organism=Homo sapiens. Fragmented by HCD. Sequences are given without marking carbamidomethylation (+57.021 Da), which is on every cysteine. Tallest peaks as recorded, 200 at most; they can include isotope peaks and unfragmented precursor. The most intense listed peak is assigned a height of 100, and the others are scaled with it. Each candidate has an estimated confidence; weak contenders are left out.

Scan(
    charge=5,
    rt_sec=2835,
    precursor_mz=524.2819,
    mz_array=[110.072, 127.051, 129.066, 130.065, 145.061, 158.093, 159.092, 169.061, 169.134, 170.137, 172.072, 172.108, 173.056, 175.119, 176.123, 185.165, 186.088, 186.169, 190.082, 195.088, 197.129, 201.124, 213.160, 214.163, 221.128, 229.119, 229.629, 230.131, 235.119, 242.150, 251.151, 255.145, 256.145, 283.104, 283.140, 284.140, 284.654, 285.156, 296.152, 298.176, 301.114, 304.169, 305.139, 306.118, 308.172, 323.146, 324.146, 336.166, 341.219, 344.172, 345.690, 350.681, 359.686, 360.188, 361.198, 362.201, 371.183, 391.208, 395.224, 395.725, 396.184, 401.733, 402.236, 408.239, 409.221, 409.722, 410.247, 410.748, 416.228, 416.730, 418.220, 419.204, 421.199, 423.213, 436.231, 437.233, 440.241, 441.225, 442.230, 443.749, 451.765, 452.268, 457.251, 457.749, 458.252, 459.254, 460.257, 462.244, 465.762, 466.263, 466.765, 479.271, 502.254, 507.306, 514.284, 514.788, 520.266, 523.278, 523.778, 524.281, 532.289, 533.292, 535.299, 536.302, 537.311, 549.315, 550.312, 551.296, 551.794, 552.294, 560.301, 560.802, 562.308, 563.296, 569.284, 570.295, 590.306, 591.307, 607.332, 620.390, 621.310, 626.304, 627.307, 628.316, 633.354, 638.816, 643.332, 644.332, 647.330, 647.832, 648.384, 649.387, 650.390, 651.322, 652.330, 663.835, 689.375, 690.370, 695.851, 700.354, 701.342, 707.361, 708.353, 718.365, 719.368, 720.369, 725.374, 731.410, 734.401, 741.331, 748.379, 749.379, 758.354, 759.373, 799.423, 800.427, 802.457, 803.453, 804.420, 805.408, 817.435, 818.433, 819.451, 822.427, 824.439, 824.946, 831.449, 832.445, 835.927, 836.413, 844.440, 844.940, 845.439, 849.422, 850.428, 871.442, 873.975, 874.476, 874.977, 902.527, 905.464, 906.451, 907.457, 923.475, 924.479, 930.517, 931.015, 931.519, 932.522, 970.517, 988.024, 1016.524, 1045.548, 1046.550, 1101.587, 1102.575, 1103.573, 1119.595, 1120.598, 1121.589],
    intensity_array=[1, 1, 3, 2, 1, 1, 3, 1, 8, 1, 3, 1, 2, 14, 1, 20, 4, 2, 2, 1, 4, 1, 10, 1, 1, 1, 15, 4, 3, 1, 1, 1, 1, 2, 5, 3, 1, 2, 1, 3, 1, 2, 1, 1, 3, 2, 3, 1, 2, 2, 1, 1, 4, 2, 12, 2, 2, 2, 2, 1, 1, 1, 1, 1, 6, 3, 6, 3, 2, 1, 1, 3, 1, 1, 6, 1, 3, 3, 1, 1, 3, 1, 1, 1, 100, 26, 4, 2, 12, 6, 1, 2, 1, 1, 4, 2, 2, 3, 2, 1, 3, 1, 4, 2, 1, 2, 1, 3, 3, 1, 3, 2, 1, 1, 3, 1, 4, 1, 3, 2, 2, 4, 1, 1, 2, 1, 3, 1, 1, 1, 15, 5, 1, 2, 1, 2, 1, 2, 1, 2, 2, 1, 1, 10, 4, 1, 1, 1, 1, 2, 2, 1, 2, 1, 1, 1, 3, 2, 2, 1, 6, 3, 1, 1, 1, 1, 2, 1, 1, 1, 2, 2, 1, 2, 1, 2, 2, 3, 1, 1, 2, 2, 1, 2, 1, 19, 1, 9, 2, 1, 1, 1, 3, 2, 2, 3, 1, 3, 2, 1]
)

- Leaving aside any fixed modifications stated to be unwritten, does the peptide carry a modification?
  No, there is none to report.

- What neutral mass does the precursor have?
  2616.373 Da = 5 × (m/z − 1.00728).

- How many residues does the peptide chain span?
  23 residues in total.

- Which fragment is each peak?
  175.119 is y1 +R, 361.198 is y2 +W, 458.252 is y3 +P, 229.629 is y3++, 643.332 is y5 +GQ, 758.354 is y6 +D, 871.442 is y7 +L, 970.517 is y8 +V, 647.330 is y10++ +HW, 695.851 is y11++ +P, 844.440 is y14++ +PVT, 563.296 is y14+++, 213.160 is b2 +VL, 341.219 is b3 +Q, 535.299 is b5 +GH, 648.384 is b6 +I, 802.457 is b8 +PG, 401.733 is b8++, 930.517 is b9 +Q, 465.762 is b9++, 514.284 is b10++ +P, 824.439 is b15++, 873.975 is b16++ +V, 988.024 is b18++ +LD, 158.093 is y1-NH3, 344.172 is y2-NH3, 440.241 is y3-H2O, 441.225 is y3-NH3, 569.284 is y4-NH3, 626.304 is y5-NH3, 741.331 is y6-NH3, 638.816 is y10-NH3++, 835.927 is y14-NH3++, 457.251 is b9-NH3++, 185.165 is a2, 507.306 is a5, 620.390 is a6, 902.527 is a9, 524.281 is prec^5, 145.061 is internal-DG-CO, 169.134 is internal-PV-CO, 173.056 is internal-DG, 186.088 is internal-QG, 195.088 is internal-GH, 197.129 is internal-PV, 201.124 is internal-VT, 229.119 is internal-LD, 235.119 is internal-PH, 242.150 is internal-LQ, 251.151 is internal-HI, 256.145 is internal-PW-CO, 283.140 is internal-PGQ, 284.140 is internal-PW, 296.152 is internal-HW-CO, 298.176 is internal-PVT, 301.114 is internal-DGQ, 308.172 is internal-GHI, 323.146 is internal-QGH, 324.146 is internal-HW, 336.166 is internal-TPH, 421.199 is internal-PHW, 423.213 is internal-HWV, 436.231 is internal-LQGH, 520.266 is internal-PHWV, 532.289 is internal-PVTPH, 536.302 is internal-HWVL, 633.354 is internal-PHWVL, 718.365 is internal-PVTPHW, 748.379 is internal-PHWVLD, 110.072 is immonium H, 159.092 is immonium W, 170.137 is internal-PV-CO isotope, 176.123 is y1 isotope, 186.169 is a2 isotope, 214.163 is b2 isotope, 230.131 is y3++ isotope, 362.201 is y2 isotope, 402.236 is b8++ isotope, 437.233 is internal-LQGH isotope, 442.230 is y3-NH3 isotope, 457.749 is b9-NH3++ isotope, 459.254 is y3 isotope, 460.257 is y3 2nd isotope, 466.263 is b9++ isotope, 466.765 is b9++ 2nd isotope, 514.788 is b10++ isotope, 533.292 is internal-PVTPH isotope, 627.307 is y5-NH3 isotope, 644.332 is y5 isotope, 647.832 is y10++ isotope, 649.387 is b6 isotope, 650.390 is b6 2nd isotope, 719.368 is internal-PVTPHW isotope, 720.369 is internal-PVTPHW 2nd isotope, 749.379 is internal-PHWVLD isotope, 803.453 is b8 isotope, 824.946 is b15++ isotope, 844.940 is y14++ isotope, 845.439 is y14++ 2nd isotope, 874.476 is b16++ isotope, 874.977 is b16++ 2nd isotope, 931.519 is b9 isotope, 932.522 is b9 2nd isotope

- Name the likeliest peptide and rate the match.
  {"VLQGHIPGQPVTPHWVLDGQPWR": 0.99}

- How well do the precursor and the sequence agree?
  Computed m/z 524.2815, giving +0.7 ppm error.

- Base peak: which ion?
  The peak at m/z 458.252 belongs to y3, i.e. the last 3 residues (PWR), charge 1+.

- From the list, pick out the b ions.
  b2, b3, b5, b6, b8, b9, b10, b15, b16 and b18.

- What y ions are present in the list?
  y1, y2, y3, y5, y6, y7, y8, y10, y11 and y14.